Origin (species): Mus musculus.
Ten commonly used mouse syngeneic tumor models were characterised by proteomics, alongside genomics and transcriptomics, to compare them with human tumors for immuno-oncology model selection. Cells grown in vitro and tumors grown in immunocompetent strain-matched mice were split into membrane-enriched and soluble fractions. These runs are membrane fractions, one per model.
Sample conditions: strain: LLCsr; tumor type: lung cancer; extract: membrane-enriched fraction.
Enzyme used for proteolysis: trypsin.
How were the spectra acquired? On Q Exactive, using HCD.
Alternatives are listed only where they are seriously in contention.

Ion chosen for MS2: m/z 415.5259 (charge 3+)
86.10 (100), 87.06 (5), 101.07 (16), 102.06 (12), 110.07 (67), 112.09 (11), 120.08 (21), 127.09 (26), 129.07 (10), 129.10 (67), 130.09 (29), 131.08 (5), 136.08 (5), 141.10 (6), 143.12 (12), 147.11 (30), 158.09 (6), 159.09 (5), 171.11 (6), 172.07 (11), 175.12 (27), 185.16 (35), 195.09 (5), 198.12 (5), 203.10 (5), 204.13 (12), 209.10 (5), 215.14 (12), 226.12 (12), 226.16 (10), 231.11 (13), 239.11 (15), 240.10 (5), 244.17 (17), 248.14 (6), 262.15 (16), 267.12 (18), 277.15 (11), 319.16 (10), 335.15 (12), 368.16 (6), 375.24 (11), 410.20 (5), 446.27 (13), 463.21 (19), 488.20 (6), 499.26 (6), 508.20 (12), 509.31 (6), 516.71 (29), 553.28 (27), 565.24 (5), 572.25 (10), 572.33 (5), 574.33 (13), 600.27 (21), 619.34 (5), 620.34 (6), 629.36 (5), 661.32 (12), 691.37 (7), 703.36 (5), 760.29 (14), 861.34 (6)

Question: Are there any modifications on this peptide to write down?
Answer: Yes. To be listed: carbamidomethylation on C6 and carbamidomethylation on C9.

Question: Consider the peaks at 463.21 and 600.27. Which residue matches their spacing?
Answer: A residue mass of 137.06, that of histidine (H), matches the observed gap of 137.06.

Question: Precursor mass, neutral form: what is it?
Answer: 1243.556 Da, i.e. (m/z − 1.00728) × 3.

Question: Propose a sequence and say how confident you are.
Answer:
#1 VLGNTC[Carbamidomethyl]HQC[Carbamidomethyl]R: confident

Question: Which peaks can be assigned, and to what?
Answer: 86.10 -> imm. L/I; 110.07 -> imm. H; 185.16 -> a2; 516.71 -> y8^2; 175.12 -> y1; 600.27 -> y4; 463.21 -> y3; 101.07 -> imm. Q; 760.29 -> y5; 335.15 -> y2; 508.20 -> y8-NH3^2; 112.09 -> imm. R-NH3; 861.34 -> y6; 158.09 -> y1-NH3; 488.20 -> y7^2; 87.06 -> imm. N